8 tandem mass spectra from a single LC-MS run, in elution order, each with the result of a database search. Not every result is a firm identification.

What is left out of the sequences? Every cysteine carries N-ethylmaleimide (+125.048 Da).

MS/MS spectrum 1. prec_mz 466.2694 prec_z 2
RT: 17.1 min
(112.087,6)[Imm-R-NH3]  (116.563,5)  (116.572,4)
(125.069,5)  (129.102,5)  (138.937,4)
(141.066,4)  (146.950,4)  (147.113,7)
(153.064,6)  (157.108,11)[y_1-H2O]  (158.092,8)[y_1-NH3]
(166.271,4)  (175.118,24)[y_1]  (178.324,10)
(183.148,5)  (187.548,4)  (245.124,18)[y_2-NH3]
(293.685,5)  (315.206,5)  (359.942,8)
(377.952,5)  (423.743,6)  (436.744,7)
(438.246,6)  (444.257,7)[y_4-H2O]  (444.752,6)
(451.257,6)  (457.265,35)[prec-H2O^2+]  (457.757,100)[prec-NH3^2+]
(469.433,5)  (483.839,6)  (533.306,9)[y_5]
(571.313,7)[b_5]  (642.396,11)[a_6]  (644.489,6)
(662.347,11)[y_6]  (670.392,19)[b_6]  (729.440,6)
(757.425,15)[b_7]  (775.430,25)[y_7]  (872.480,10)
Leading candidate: RLEATVSR
Chance of being right: 95%
Calculated monoisotopic mass: 930.5247 Da | Share of listed intensity explained: 66% | Bonds covered: 6 of 7 | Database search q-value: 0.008 | Observed mass: 930.524 Da | Residues whose order the peaks leave open: A4-T5

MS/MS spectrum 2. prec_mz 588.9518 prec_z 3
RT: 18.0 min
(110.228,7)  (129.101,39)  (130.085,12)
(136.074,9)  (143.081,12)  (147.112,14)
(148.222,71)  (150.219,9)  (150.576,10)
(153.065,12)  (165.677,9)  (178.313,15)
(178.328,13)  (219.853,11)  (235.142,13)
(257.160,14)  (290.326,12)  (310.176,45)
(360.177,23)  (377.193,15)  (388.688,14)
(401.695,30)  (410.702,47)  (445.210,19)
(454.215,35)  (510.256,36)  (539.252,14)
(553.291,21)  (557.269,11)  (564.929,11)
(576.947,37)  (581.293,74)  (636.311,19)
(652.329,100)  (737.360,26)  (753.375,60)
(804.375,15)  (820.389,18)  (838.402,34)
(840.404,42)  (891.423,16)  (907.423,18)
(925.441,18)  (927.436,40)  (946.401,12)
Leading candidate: no reliable match
Observed mass: 1763.834 Da

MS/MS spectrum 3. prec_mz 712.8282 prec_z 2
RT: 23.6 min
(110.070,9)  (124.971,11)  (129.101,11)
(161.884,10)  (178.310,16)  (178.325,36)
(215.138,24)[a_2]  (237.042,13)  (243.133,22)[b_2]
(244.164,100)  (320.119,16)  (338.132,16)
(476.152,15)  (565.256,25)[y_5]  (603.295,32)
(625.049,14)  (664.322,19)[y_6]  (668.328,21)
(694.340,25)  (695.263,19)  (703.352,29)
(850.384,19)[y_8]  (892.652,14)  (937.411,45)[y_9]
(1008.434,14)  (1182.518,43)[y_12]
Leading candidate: LESSASDAVSESSR
Chance of being right: 90%
Calculated monoisotopic mass: 1423.6427 Da | Share of listed intensity explained: 32% | Bonds covered: 5 of 13 | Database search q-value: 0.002 | From protein: BY PROTMAP: gi|647396983|emb|CDR39750.1| RHTO0S04e08636g1_1 [Rhodosporidium toruloides] (FGENESH: predicted gene_1.346, A0A0K3C7N1) | Observed mass: 1423.642 Da | Residues whose order the peaks leave open: L1-E2, S3-A5, D7-A8, S10-R14

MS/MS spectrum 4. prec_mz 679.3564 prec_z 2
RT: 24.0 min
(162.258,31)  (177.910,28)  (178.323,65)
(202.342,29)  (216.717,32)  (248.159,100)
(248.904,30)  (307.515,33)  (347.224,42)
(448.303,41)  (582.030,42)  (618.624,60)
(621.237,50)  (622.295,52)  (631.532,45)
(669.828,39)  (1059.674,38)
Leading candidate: no peptide assigned
Observed mass: 1356.698 Da

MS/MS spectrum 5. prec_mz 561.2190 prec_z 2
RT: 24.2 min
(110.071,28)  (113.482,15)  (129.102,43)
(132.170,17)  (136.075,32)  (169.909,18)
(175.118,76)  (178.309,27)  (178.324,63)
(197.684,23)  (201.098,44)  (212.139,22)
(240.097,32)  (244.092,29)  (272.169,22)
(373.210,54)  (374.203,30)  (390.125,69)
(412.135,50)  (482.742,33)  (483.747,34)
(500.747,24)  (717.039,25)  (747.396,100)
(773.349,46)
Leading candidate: not identified
Observed mass: 1120.423 Da

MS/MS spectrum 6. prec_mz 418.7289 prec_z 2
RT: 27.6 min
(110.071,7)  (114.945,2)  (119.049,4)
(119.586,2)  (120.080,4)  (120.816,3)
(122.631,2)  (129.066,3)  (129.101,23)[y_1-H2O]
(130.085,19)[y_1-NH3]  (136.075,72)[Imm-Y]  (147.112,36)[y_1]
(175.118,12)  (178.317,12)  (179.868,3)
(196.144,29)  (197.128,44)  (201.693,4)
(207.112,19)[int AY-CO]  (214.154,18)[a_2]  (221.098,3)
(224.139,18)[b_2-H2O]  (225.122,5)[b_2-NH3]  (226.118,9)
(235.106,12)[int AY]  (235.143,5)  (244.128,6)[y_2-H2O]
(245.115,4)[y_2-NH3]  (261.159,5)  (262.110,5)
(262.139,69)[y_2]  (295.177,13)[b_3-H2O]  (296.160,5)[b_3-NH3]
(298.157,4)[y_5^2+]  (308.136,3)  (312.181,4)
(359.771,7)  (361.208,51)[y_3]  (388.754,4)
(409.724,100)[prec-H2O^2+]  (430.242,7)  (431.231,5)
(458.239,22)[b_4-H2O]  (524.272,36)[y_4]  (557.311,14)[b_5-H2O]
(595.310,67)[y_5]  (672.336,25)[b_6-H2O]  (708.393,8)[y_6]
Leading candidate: QLAYVDK
Chance of being right: 98%
Calculated monoisotopic mass: 835.4440 Da | Share of listed intensity explained: 78% | Bonds covered: 6 of 6 | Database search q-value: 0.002 | Observed mass: 835.443 Da | Residues whose order the peaks leave open: none

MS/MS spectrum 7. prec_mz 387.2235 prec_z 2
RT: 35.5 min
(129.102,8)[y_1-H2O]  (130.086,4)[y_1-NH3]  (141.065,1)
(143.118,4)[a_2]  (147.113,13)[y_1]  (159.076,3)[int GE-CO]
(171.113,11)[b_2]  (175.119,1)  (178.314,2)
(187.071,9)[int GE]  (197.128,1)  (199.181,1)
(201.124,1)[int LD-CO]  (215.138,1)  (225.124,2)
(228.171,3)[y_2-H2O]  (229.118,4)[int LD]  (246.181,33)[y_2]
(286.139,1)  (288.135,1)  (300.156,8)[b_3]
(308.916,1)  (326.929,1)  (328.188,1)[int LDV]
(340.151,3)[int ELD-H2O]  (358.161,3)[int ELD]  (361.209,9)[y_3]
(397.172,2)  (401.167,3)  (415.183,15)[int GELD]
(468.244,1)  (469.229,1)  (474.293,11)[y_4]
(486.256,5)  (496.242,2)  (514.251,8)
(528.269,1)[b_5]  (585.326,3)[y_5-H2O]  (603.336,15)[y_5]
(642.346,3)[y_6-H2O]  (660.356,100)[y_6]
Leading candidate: IGELDVK
Chance of being right: 75%
Close rivals: LGEIDVK 20%
Observed mass: 772.432 Da

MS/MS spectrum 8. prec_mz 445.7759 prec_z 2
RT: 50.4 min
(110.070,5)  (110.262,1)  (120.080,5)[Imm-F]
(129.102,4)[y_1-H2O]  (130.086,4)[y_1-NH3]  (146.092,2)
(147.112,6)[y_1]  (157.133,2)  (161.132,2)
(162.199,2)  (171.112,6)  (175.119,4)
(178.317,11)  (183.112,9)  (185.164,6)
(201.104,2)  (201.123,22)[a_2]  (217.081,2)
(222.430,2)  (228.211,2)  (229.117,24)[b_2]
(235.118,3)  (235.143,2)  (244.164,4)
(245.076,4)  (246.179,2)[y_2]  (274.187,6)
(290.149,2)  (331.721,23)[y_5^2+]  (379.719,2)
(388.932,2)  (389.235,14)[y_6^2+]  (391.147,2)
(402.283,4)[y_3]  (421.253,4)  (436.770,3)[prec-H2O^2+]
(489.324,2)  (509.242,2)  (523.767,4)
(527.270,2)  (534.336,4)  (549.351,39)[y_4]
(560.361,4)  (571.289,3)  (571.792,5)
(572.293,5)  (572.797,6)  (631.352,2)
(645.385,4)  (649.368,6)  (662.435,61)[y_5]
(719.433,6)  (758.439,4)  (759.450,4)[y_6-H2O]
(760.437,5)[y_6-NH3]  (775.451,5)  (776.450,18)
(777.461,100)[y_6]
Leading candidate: IDIFRVK
Chance of being right: 95%
Calculated monoisotopic mass: 889.5385 Da | Share of listed intensity explained: 65% | Bonds covered: 6 of 6 | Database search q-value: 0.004 | Observed mass: 889.537 Da | Residues whose order the peaks leave open: none

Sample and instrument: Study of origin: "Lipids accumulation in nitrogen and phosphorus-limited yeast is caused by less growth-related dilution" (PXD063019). Organisms in this study: Yarrowia lipolytica and Rhodotorula toruloides. Sample details: strain: IFO0880; material: cells; method: label-free data-dependent acquisition, Orbitrap Fusion Lumos. The peptides result from digestion with trypsin. Fragmentation type: HCD.